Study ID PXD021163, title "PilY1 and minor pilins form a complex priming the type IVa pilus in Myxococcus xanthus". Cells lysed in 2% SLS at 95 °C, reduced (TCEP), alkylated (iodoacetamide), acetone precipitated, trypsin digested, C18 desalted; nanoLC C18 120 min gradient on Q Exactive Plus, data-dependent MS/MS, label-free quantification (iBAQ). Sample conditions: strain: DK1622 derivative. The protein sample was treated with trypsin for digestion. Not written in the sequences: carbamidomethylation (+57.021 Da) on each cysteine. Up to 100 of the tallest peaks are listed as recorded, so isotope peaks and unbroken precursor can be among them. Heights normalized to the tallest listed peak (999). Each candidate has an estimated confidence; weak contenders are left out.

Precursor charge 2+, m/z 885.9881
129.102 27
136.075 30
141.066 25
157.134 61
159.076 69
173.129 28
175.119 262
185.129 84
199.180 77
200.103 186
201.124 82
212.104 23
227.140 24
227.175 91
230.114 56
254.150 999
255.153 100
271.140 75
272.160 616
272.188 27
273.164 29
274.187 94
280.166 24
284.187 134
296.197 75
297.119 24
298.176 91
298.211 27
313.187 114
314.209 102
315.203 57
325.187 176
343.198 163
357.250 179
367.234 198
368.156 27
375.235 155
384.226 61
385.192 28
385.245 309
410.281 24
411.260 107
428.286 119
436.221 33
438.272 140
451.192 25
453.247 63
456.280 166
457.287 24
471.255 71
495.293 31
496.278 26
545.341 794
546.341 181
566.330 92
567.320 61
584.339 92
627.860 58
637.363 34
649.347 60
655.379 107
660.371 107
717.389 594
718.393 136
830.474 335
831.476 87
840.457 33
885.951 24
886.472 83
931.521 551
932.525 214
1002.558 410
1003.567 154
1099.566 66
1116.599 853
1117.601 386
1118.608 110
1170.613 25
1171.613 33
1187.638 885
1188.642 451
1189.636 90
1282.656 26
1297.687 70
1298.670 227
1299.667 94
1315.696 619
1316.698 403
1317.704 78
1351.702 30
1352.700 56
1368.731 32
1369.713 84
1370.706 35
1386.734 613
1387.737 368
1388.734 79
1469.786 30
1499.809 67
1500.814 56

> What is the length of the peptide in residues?
Number of residues: 18.

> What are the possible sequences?
- ASLLAQANATLGDGLTVR	0.99

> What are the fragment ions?
141.07 -> b2-H2O | 157.13 -> int. LA-CO | 159.08 -> b2 | 173.13 -> int. SL-CO | 175.12 -> y1 | 185.13 -> int. LA | 199.18 -> int. LL-CO | 200.10 -> int. AQ | 201.12 -> int. SL | 227.18 -> int. LL | 254.15 -> b3-H2O | 255.15 -> b3-H2O isotope | 271.14 -> int. AQA | 272.16 -> b3 | 273.16 -> b3 isotope | 274.19 -> y2 | 296.20 -> int. SLL-H2O | 298.21 -> int. LLA | 313.19 -> int. LAQ | 314.21 -> int. SLL | 343.20 -> int. ATLG | 357.25 -> a4 | 367.23 -> b4-H2O | 375.24 -> y3 | 384.23 -> int. LAQA | 385.25 -> b4 | 428.29 -> a5 | 438.27 -> b5-H2O | 456.28 -> b5 | 457.29 -> b5 isotope | 545.34 -> y5 | 546.34 -> y5 isotope | 566.33 -> b6-H2O | 584.34 -> b6 | 637.36 -> b7-H2O | 649.35 -> y13-H2O^2+ | 655.38 -> b7 | 660.37 -> y6 | 717.39 -> y7 | 718.39 -> y7 isotope | 830.47 -> y8 | 831.48 -> y8 isotope | 840.46 -> b9 | 931.52 -> y9 | 932.53 -> y9 isotope | 1002.56 -> y10 | 1003.57 -> y10 isotope | 1099.57 -> y11-NH3 | 1116.60 -> y11 | 1117.60 -> y11 isotope | 1118.61 -> y11 2nd isotope | 1170.61 -> y12-NH3 | 1171.61 -> y12-NH3 isotope | 1187.64 -> y12 | 1188.64 -> y12 isotope | 1189.64 -> y12 2nd isotope | 1297.69 -> y13-H2O | 1298.67 -> y13-NH3 | 1299.67 -> y13-NH3 isotope | 1315.70 -> y13 | 1316.70 -> y13 isotope | 1317.70 -> y13 2nd isotope | 1368.73 -> y14-H2O | 1369.71 -> y14-NH3 | 1370.71 -> y14-NH3 isotope | 1386.73 -> y14 | 1387.74 -> y14 isotope | 1388.73 -> y14 2nd isotope | 1499.81 -> y15 | 1500.81 -> y15 isotope